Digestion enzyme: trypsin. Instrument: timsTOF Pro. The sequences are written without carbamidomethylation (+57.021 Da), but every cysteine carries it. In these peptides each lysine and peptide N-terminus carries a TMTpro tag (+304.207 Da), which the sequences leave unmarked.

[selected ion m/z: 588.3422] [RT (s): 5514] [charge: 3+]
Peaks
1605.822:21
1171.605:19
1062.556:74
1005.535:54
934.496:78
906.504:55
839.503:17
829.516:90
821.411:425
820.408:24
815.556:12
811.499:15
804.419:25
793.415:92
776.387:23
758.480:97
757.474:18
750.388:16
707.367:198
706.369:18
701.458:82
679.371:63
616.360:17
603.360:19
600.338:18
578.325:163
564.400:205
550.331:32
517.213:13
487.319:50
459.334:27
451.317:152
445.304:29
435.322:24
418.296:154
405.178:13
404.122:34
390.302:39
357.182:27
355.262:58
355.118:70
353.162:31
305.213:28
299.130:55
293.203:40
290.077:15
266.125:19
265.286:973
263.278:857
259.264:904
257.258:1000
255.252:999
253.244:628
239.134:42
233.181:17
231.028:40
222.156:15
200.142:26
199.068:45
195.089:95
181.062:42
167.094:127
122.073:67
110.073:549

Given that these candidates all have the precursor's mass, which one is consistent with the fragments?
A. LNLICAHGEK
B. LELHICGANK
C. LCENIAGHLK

C, that is, LCENIAGHLK. Compare the matched b and y ions: 2 for A, 2 for B and 12 for C.

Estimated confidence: 0.99
Marked peaks:
821.41: b4
564.40: y2
707.37: b3
578.33: b2
418.30: b1
451.32: y1
758.48: y4
793.42: a4
829.52: y5
701.46: y3
934.50: b5
1062.56: b7
679.37: a3
906.50: a5
1005.54: b6
390.30: a1
404.12: int. CEN
550.33: a2
305.21: intact tag
266.13: int. AGH